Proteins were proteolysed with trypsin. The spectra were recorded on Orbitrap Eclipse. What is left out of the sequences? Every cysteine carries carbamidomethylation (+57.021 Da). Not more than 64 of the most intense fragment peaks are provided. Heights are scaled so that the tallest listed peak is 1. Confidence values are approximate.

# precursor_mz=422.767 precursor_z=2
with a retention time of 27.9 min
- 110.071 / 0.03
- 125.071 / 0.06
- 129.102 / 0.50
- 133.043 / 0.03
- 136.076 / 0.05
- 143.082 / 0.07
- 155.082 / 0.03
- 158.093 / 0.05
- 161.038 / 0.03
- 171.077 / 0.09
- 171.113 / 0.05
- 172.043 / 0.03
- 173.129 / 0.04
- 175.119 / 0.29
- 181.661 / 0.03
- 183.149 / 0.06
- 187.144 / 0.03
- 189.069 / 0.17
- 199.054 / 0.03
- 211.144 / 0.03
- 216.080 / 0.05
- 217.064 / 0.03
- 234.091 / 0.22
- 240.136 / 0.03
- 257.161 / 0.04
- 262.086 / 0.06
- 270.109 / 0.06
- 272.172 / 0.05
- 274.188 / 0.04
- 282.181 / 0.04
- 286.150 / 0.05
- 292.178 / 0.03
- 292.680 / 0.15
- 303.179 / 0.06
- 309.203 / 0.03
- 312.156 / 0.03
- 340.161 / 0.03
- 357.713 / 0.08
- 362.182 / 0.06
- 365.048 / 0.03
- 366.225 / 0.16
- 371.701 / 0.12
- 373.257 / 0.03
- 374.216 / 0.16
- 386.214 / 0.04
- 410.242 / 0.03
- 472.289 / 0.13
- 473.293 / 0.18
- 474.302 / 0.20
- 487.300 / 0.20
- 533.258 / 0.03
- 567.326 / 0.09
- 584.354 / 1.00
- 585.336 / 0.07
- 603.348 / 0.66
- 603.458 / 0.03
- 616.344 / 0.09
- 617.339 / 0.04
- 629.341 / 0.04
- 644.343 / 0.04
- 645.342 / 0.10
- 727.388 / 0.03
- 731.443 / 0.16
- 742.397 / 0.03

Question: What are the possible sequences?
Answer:
1. IKETVVR: 99%

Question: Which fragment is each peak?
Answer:
* 158.09 = y(1)-17
* 175.12 = y(1)
* 257.16 = y(2)-17
* 274.19 = y(2)
* 357.71 = y(6)-17^2+
* 366.23 = y(6)^2+
* 373.26 = y(3)
* 474.30 = y(4)
* 585.34 = y(5)-18
* 603.35 = y(5)
* 731.44 = y(6)

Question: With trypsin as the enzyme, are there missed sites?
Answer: The number of missed sites is 1: after K2.